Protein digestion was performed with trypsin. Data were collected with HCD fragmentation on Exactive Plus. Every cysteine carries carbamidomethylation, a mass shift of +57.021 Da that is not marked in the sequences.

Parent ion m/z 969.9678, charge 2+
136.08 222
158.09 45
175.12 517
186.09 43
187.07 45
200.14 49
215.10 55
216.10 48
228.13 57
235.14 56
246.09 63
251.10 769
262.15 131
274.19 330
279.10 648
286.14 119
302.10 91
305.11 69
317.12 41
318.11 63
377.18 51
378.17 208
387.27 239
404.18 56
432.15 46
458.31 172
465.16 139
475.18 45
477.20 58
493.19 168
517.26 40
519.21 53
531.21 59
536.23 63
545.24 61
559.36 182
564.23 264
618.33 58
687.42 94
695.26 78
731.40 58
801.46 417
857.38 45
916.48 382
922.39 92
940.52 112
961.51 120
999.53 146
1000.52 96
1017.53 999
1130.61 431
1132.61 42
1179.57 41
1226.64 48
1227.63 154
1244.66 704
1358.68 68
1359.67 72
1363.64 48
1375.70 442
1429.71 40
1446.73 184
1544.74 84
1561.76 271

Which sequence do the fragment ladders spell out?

Converting the precursor at m/z 969.9678 (2+) to neutral mass gives 1937.921 Da.

y ladder (C-terminus first), start = water + proton (19.018):
y1 175.12: +156.10 = R
y2 274.19: +99.07 = V
y3 387.27: +113.08 = L/I
y4 458.31: +71.04 = A
y5 559.36: +101.05 = T
y6 687.42: +128.06 = Q
y7 801.46: +114.04 = N
y8 916.48: +115.02 = D
y9 1017.53: +101.05 = T
y10 1130.61: +113.08 = L/I
y11 1244.66: +114.05 = N
y12 1375.70: +131.04 = M
y13 1446.73: +71.03 = A
y14 1561.76: +115.03 = D
The gap from the last y ion to the whole peptide (MH+) is 377.17, which corresponds to residues not identified by this step

For the b series, read from the N-terminus and start from a proton (1.007):
b2 279.10: +278.09 = a gap that fits D + Y, or F + M, or M + M(+15.99) (order open)
b3 378.17: +99.07 = V
b4 493.19: +115.02 = D
b5 564.23: +71.04 = A
b ion 922.39: +358.16 = residues not identified by this step

What the steps support is (278.09 Da)VDAMNLTDNQTALVR; they leave the rest open. L = Leu or Ile.

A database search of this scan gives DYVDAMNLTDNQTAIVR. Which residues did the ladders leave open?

278.09: DY, 278.090 by calculation
The whole peptide comes to 1937.915 Da, against 1937.921 measured.

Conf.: confident
Assigned peaks:
- 1017.53: y9+
- 251.10: a2+
- 1244.66: y11+
- 279.10: b2+
- 175.12: y1+
- 1375.70: y12+
- 1130.61: y10+
- 801.46: y7+
- 916.48: y8+
- 274.19: y2+
- 1561.76: y14+
- 564.23: b5+
- 387.27: y3+
- 136.08: imm. Y
- 378.17: b3+
- 1446.73: y13+
- 559.36: y5+
- 458.31: y4+
- 493.19: b4+
- 1227.63: y11-NH3+
- 286.14: internal VDA
- 687.42: y6+
- 922.39: b8+
- 1544.74: y14-NH3+
- 318.11: internal DAM
- 246.09: internal MN
- 536.23: a5+
- 228.13: internal NL
- 215.10: internal VD
- 200.14: internal NL-CO
- 1226.64: y11-H2O+
- 432.15: internal DAMN
- 158.09: y1-NH3+
- 187.07: internal DA
- 475.18: b4-H2O+
- 1429.71: y13-NH3+